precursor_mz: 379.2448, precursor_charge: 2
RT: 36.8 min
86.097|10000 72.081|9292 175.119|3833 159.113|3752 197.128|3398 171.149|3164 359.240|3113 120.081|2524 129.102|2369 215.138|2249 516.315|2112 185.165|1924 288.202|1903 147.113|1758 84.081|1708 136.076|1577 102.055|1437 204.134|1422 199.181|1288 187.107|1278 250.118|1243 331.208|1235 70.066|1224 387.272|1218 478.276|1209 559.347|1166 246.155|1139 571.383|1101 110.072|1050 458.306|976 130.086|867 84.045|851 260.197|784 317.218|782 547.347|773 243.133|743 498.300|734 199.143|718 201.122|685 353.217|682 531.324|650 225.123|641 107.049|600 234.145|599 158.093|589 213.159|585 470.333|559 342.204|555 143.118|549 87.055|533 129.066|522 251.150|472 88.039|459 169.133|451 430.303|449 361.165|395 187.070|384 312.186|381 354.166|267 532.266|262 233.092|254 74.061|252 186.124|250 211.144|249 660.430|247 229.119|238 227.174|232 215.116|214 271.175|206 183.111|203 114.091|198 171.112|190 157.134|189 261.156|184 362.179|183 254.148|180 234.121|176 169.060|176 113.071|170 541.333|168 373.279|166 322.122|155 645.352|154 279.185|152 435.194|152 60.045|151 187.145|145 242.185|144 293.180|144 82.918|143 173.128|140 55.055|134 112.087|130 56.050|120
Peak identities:
  60.05 a1
  70.07 immonium P
  72.08 immonium V
  74.06 immonium T
  84.08 immonium K-NH3
  86.10 immonium L/I
  129.10 y1-H2O
  130.09 y1-NH3
  147.11 y1
  159.11 a2
  187.11 b2
  242.19 y2-H2O
  260.20 y2
  373.28 y3
  470.33 y4
  498.30 b5
  571.38 y5
ID: SVTPLLK [0.80]; alternatively VVELIGK [0.10]
More than one peptide fits the precursor and some of the fragments.
Precursor neutral mass: 756.475 Da

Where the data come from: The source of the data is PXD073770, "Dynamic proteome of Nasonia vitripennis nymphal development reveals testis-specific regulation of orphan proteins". The origin of the sample is Nasonia vitripennis. Peptides were produced with trypsin as the protease. Measured on Q Exactive HF.